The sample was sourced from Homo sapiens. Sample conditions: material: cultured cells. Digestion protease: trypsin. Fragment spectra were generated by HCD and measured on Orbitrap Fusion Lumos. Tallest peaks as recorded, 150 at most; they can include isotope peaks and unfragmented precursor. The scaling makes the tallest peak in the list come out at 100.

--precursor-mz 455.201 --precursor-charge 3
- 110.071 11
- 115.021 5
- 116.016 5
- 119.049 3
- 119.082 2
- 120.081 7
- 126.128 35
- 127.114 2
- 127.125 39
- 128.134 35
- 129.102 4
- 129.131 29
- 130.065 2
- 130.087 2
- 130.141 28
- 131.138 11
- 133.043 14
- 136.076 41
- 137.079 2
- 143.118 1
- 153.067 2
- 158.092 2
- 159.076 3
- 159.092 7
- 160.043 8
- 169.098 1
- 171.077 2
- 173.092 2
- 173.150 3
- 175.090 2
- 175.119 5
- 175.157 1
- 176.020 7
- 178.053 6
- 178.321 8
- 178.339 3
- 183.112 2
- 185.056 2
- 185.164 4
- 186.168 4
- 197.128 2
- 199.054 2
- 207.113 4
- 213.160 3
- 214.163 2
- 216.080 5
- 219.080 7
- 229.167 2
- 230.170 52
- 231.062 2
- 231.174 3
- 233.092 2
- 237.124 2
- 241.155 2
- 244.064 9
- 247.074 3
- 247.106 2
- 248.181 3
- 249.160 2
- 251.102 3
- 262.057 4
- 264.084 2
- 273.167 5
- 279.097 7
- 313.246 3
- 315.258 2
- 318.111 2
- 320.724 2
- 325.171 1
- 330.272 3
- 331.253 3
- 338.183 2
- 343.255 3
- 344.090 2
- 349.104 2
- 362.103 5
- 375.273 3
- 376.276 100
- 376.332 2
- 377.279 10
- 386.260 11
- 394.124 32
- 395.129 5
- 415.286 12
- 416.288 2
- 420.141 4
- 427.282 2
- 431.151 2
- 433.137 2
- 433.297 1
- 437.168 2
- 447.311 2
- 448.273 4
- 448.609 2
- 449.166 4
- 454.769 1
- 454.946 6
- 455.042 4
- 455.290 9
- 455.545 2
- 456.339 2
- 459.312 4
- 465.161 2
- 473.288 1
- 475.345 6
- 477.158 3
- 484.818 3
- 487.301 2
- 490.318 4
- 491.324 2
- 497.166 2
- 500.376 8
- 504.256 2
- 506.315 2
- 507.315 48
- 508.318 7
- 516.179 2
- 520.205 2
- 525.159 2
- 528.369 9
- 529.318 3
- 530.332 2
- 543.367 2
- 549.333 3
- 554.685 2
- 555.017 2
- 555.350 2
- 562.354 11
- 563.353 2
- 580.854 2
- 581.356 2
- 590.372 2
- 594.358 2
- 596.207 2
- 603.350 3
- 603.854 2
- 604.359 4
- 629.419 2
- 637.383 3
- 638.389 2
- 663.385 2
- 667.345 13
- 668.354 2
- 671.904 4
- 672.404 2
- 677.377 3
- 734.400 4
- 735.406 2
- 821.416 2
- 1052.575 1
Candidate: YDDMATC[Carbamidomethyl]MK[TMT6plex]
Certainty: almost certain
Also possible: none close
Modifications: carbamidomethylation on C7 and a TMT 6/10/11-plex tag on K9
Theoretical neutral mass: 1362.5821 Da
Neutral mass: 1362.581 Da
Annotated peaks: y1 (376.28), y2 (507.32), y3 (667.35), b2 (279.10), b3 (394.12), b4 (525.16), b5 (596.21), y5-18 (821.42), a2 (251.10), internal-DMA (318.11), internal-DDM (362.10), internal-DDMA (433.14), imm C(cam) (133.04), imm Y (136.08), intact tag (230.17), reporter (126.13), reporter (127.13), reporter (128.13), reporter (129.13), reporter (130.14), reporter (131.14), imm Y M+1 (137.08), intact tag M+1 (231.17), y1 M+1 (377.28), b3 M+1 (395.13), y2 M+1 (508.32), y3 M+1 (668.35)